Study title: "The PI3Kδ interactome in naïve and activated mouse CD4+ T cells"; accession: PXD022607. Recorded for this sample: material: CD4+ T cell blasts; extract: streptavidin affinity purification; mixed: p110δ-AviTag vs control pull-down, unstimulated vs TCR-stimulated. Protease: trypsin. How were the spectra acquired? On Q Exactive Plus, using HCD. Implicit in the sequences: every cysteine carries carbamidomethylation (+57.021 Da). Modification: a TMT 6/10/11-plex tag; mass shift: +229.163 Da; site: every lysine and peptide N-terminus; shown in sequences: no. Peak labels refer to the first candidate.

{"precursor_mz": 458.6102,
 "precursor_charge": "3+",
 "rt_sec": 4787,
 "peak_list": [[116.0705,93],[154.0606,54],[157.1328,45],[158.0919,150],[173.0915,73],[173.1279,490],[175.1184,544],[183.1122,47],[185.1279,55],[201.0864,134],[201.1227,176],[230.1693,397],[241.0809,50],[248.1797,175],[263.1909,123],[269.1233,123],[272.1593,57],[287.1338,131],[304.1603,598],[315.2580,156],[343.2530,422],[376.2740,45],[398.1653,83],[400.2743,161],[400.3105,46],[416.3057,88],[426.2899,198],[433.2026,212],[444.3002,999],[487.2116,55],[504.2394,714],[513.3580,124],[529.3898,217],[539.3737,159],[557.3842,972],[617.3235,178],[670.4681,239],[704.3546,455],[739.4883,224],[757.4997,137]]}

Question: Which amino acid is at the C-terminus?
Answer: It is arginine (R).

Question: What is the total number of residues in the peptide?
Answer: Length: 10 residues.

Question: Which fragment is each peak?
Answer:
* 175.1184 = y(1) +R
* 304.1603 = y(2) +E
* 433.2026 = y(3) +E
* 504.2394 = y(4) +A
* 617.3235 = y(5) +L
* 704.3546 = y(6) +S
* 343.2530 = b(1) +L
* 444.3002 = b(2) +T
* 557.3842 = b(3) +L
* 670.4681 = b(4) +L
* 757.4997 = b(5) +S
* 158.0919 = y(1)-17
* 287.1338 = y(2)-17
* 487.2116 = y(4)-17
* 426.2899 = b(2)-18
* 539.3737 = b(3)-18
* 739.4883 = b(5)-18
* 315.2580 = a(1)
* 416.3057 = a(2)
* 529.3898 = a(3)
* 157.1328 = internal-LA-28
* 173.0915 = internal-AE-28
* 173.1279 = internal-LS-28
* 183.1122 = internal-LS-18
* 185.1279 = internal-LA
* 201.0864 = internal-AE
* 201.1227 = internal-LS
* 272.1593 = internal-SLA
* 230.1693 = cleaved tag

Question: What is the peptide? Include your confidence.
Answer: LTLLSLAEER
How sure: 99%

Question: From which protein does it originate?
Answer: Protein THEMIS (Themis, Q8BGW0), residues 570 to 579.

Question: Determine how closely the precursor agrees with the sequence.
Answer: The m/z calculates to 458.6116, so the error is -3.0 ppm.

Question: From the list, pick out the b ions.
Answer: b1, b2, b3, b4 and b5.

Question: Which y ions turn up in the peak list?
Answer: y1, y2, y3, y4, y5 and y6.